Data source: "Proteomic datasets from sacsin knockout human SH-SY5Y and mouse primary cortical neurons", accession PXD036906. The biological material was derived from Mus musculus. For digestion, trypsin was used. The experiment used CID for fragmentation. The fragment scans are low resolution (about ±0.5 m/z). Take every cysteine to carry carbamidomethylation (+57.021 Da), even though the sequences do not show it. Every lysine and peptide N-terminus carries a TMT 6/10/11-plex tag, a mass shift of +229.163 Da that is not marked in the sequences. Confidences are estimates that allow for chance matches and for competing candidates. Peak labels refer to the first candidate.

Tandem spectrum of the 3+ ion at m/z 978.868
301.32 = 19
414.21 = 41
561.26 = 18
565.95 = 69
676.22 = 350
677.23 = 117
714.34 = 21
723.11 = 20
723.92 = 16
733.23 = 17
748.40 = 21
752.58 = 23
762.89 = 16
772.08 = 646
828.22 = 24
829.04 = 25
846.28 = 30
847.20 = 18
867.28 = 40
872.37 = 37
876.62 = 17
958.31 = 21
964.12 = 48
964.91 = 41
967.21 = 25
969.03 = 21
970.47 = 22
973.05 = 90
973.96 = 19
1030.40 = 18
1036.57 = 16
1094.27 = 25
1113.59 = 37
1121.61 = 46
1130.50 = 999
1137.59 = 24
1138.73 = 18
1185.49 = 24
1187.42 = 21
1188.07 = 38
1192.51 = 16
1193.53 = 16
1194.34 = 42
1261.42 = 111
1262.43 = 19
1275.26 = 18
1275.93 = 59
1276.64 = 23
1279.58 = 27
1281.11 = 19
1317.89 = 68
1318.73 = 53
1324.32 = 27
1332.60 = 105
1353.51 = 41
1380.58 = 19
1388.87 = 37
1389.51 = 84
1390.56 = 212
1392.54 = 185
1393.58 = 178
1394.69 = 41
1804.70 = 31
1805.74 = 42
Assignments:
y6: 748.40
y10: 1192.51
y11 +S: 1279.58
y12 +I: 1392.54
y16: 1804.70
y21++: 1187.42
y23++ +IF: 1317.89
b2 +AI: 414.21
b3 +F: 561.26
b4 +D: 676.22
b5 +G: 733.23
b6 +I: 846.28
b8 +QR: 1130.50
b8++: 565.95
b11++ +PLS: 714.34
b12++ +D: 772.08
b18++: 1094.27
b19++ +S: 1137.59
b20++ +I: 1194.34
b22++ +YI: 1332.60
b8-NH3: 1113.59
b16-H2O++: 970.47
y22++ or y11-H2O: 1261.42
precursor-H2O+++: 973.05
b4 isotope: 677.23
b6 isotope: 847.20
y12 isotope: 1393.58
y16 isotope: 1805.74
Sequence: AIFDGIQRPLSDISSQTQSIYIPR (very high, 99%)
Modified residues: only the fixed ones | Molecular formula: C128[13C]4H213N34[15N]O40 | Share of listed intensity explained: 73% | Bonds covered: 15 of 23 | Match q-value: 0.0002 | Source protein: V-type proton ATPase catalytic subunit A (Atp6v1a, P50516) | Stretches of unproven order: Q7-R8, P9-S11, S15-Q18, Y21-I22, P23-R24